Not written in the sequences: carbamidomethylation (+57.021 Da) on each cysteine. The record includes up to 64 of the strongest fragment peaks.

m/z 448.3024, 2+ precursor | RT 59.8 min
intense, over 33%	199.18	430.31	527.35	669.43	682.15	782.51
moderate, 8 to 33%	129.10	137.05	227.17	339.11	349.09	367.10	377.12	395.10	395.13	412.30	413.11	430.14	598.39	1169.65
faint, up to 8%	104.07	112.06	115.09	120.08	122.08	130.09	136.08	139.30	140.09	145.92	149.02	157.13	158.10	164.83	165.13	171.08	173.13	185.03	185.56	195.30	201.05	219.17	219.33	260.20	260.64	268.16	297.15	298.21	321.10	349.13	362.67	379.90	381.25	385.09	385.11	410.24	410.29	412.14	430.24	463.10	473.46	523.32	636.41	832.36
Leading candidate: ILAAPGILK, 99%
Modified residues: none; Elemental formula: C43H78N10O10; Calculated mass: 894.5902 Da; Intensity explained: 49%; Bond coverage: 6 of 8; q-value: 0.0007; Protein match: Dual specificity protein phosphatase 22 (DUSP22, Q9NRW4); Location: 168-176; Taxon: Homo sapiens; Neutral mass: 894.590 Da; Order not fixed by the main ion series: P5-G6, L8-K9
Identified fragments: 260.20 y2 | 527.35 y5 | 598.39 y6 | 669.43 y7 | 782.51 y8 | 227.17 b2 | 298.21 b3 | 523.32 b6 | 636.41 b7 | 129.10 y1-18 | 130.09 y1-17 | 199.18 a2 | 268.16 internal-PGI | 297.15 internal-AAPG | 381.25 internal-PGIL

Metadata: Organism of origin: Homo sapiens. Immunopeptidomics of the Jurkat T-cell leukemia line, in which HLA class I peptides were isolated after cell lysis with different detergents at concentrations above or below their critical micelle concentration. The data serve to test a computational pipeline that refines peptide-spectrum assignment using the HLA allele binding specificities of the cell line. Sample preparation did not include digestion with a protease. Instrument for these spectra: Orbitrap Fusion Lumos.